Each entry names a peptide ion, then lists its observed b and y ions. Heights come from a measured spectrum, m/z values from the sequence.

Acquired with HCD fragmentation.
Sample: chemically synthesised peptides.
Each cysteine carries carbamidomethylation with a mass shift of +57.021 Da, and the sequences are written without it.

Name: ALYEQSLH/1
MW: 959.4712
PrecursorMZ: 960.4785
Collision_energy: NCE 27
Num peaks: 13
156.077 96 y1
185.128 15 b2
269.161 57 y2
348.192 26 b3
356.193 100 y3
477.234 44 b4
484.251 57 y4
605.293 36 b5
613.294 48 y5
692.325 84 b6
776.357 56 y6
805.409 35 b7
889.441 14 y7

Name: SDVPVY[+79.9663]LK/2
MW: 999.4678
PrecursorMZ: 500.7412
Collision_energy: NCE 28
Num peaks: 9
147.113 2 y1
203.066 17 b2
302.135 6 b3
350.177 36 y5²⁺
399.712 4 y6²⁺
503.227 9 y3
602.295 7 y4
699.348 100 y5
798.416 6 y6

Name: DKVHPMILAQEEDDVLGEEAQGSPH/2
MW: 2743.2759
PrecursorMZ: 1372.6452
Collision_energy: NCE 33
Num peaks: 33
156.077 30 y1
244.129 4 b2
253.130 100 y2
340.162 9 y3
343.198 5 b3
397.183 26 y4
480.257 77 b4
525.242 10 y5
577.309 2 b5
596.279 21 y6
708.350 8 b6
725.321 12 y7
811.380 3 b14²⁺
821.434 16 b7
854.364 3 y8
860.914 2 b15²⁺
911.385 19 y9
934.518 12 b8
945.967 1 b17²⁺
1005.555 8 b9
1010.488 2 b18²⁺
1024.469 9 y10
1075.010 1 b19²⁺
1123.538 8 y11
1133.021 3 y21²⁺
1174.557 1 b21²⁺
1201.550 5 y22²⁺
1238.565 7 y12
1246.584 3 b23²⁺
1262.656 3 b11
1315.132 2 y24²⁺
1353.592 2 y13
1506.726 2 b13

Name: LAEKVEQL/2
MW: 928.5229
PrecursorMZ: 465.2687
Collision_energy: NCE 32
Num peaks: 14
132.102 74 y1
185.128 100 b2
260.160 19 y2
314.171 15 b3
335.692 3 b6²⁺
389.203 7 y3
442.266 16 b4
488.271 7 y4
541.334 29 b5
616.366 28 y5
670.377 42 b6
745.409 73 y6
798.436 35 b7
816.446 73 y7

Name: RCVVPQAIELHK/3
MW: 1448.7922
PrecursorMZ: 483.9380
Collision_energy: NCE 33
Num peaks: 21
147.113 4 y1
208.607 1 b3²⁺
258.142 7 b4²⁺
284.172 17 y2
306.668 4 b5²⁺
317.139 8 b2
320.195 3 y5²⁺
355.713 2 y6²⁺
370.697 4 b6²⁺
397.256 9 y3
406.216 3 b7²⁺
416.207 50 b3
468.269 13 y8²⁺
515.276 100 b4
526.298 14 y4
639.382 15 y5
710.420 30 y6
740.387 11 b6
811.424 8 b7
838.478 6 y7
935.531 12 y8

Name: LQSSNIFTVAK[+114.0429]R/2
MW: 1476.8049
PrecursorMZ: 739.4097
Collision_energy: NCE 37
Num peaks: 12
175.119 24 y1
242.150 34 b2
329.182 11 b3
417.257 7 y2
488.294 19 y3
587.362 18 y4
688.410 41 y5
835.478 100 y6
948.562 27 y7
1062.605 23 y8
1149.637 30 y9
1236.670 87 y10

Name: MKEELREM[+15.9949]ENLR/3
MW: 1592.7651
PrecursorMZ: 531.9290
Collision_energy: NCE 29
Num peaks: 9
175.119 1 y1
260.143 5 b2
389.185 2 b3
402.246 1 y3
482.237 3 y7²⁺
538.779 10 y8²⁺
603.301 13 y9²⁺
667.822 100 y10²⁺
731.870 33 y11²⁺

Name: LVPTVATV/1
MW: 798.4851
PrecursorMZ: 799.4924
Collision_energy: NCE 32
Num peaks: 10
213.160 12 b2
219.134 15 y2
290.171 7 y3
389.239 3 y4
411.260 17 b4
490.287 3 y5
510.329 8 b5
581.366 7 b6
587.340 100 y6
686.408 3 y7

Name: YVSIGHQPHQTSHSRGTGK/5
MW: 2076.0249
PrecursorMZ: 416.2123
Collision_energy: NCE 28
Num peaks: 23
147.113 8 y1
263.139 13 b2
362.203 2 y4
371.701 9 y7²⁺
399.202 10 y11³⁺
415.217 6 y8²⁺
416.876 2 b11³⁺
431.553 11 y12³⁺
465.741 14 y9²⁺
519.926 15 y14³⁺
529.771 15 y10²⁺
538.933 100 y15³⁺
576.628 25 y16³⁺
598.300 28 y11²⁺
605.337 13 y6
605.638 34 y17³⁺
646.826 80 y12²⁺
710.856 12 y13²⁺
742.395 7 y7
807.896 14 y15²⁺
829.427 10 y8
930.475 11 y9
1058.534 7 y10

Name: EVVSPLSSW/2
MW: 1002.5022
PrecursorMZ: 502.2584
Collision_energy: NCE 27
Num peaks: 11
205.097 100 y1
229.118 18 b2
292.129 47 y2
328.187 6 b3
379.161 4 y3
415.219 11 b4
512.271 5 b5
589.298 20 y5
625.356 9 b6
676.330 14 y6
712.388 9 b7

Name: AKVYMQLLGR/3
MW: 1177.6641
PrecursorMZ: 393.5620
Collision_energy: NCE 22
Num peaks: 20
173.116 5 y3²⁺
175.119 9 y1
200.139 8 b2
229.658 5 y4²⁺
232.140 46 y2
297.159 3 b5²⁺
299.208 3 b3
345.224 100 y3
359.207 3 y6²⁺
361.189 12 b6²⁺
417.731 4 b7²⁺
458.309 79 y4
462.271 23 b4
490.273 2 y8²⁺
554.321 5 y9²⁺
586.367 19 y5
593.312 23 b5
717.408 3 y6
721.370 26 b6
834.454 11 b7